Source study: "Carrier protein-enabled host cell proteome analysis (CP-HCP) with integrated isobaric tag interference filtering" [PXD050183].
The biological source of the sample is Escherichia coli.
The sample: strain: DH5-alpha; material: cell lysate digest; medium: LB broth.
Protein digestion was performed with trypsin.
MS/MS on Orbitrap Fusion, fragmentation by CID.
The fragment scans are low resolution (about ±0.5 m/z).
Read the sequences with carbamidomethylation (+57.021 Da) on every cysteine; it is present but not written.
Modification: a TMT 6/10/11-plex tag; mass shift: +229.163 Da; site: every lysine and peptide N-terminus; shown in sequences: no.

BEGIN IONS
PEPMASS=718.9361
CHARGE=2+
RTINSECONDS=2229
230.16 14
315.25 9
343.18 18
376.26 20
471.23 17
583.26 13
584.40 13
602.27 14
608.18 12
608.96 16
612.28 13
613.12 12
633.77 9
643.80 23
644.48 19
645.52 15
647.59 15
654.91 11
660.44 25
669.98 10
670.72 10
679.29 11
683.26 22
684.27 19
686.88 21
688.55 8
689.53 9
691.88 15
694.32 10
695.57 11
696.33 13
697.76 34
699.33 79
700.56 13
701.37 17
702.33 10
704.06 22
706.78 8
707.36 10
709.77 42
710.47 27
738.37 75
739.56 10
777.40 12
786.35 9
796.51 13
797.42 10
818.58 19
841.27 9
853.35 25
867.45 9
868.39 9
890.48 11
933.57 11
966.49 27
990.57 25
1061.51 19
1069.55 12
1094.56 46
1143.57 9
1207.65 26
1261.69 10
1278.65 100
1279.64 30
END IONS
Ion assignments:
- a1, 315.25
- b1, 343.18
- y1, 376.26
- b2, 471.23
- b4, 699.33
- precursor-H2O^2, 709.77
- y4, 738.37
- y4 isotope, 739.56
- b5, 786.35
- y5, 853.35
- b6, 933.57
- y6, 966.49
- b7, 1061.51
- y7, 1094.56
Possible sequences:
1) IQLDSFQK (99%)
PTMs: only the fixed ones; Calculated monoisotopic mass: 1435.8441 Da; Intensity explained: 33%; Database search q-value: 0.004; Protein: DNA-directed RNA polymerase subunit beta (rpoB, P0A8V4); Location: 30-37; Protein's organism: Escherichia coli; Measured neutral mass: 1435.858 Da